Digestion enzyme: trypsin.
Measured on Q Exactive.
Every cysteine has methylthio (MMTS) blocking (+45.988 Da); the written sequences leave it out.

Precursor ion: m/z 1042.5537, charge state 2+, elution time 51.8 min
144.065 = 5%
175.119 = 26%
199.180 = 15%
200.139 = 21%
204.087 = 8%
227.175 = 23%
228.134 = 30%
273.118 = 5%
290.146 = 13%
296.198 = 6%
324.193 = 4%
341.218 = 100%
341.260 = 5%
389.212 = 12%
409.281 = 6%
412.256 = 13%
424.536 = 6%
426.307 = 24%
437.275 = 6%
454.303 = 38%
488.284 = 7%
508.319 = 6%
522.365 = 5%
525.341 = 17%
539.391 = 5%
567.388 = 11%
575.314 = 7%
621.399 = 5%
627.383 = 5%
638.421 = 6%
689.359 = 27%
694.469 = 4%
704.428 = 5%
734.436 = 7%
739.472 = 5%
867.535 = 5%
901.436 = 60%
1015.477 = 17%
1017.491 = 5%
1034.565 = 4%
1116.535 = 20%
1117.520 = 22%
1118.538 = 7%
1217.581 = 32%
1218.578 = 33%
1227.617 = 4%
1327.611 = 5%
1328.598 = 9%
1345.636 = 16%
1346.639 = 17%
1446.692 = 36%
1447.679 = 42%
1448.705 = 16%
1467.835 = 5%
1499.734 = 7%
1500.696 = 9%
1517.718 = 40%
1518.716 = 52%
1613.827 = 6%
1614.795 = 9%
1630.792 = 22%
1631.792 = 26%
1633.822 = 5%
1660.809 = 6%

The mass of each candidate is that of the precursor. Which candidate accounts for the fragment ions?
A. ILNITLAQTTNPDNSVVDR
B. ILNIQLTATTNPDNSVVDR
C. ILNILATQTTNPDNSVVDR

C fits best. Series b and y, matched ions: 17 for A, 15 for B and 21 for C.

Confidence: 0.99
Marked peaks:
* 175.119 = y1
* 290.146 = y2
* 389.212 = y3
* 488.284 = y4
* 575.314 = y5
* 689.359 = y6
* 901.436 = y8
* 1015.477 = y9
* 1116.535 = y10
* 1217.581 = y11
* 1345.636 = y12
* 1446.692 = y13
* 1517.718 = y14
* 1630.792 = y15
* 227.175 = b2
* 341.218 = b3
* 454.303 = b4
* 567.388 = b5
* 638.421 = b6
* 739.472 = b7
* 867.535 = b8
* 273.118 = y2-17
* 1327.611 = y12-18
* 1328.598 = y12-17
* 1500.696 = y14-17
* 324.193 = b3-17
* 437.275 = b4-17
* 621.399 = b6-17
* 199.180 = a2
* 426.307 = a4
* 539.391 = a5
* 200.139 = int. LN-28
* 228.134 = int. LN
* 412.256 = int. NILA
* 1218.578 = y11 13C
* 1346.639 = y12 13C
* 1518.716 = y14 13C
* 1631.792 = y15 13C